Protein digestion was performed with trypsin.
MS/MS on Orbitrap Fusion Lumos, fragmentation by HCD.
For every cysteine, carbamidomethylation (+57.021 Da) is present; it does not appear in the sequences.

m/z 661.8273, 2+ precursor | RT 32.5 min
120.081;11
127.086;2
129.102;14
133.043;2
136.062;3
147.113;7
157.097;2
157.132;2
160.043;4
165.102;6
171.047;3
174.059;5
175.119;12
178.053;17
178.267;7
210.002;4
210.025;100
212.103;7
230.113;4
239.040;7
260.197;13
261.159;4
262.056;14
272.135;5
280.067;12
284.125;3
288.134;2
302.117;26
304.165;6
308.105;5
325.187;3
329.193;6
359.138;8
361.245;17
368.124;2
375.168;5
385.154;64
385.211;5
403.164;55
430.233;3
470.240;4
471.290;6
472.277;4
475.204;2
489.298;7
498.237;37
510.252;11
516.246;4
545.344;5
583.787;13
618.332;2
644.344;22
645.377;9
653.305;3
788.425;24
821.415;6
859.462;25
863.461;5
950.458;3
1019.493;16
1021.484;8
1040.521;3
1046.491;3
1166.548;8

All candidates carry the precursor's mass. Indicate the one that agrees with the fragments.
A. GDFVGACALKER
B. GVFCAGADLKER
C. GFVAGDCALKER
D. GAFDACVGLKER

Which one? B, GVFCAGADLKER. Count the b and y ions that match: 5 for A, 10 for B, 5 for C and 5 for D.

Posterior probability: 0.99
Peak assignments:
120.081 → imm. F
129.102 → a2
133.043 → imm. C(cam)
157.097 → b2
175.119 → y1
304.165 → b3
430.233 → y8 2+
510.252 → b10 2+
545.344 → y4
583.787 → y10 2+
788.425 → y7
859.462 → y8
1019.493 → b10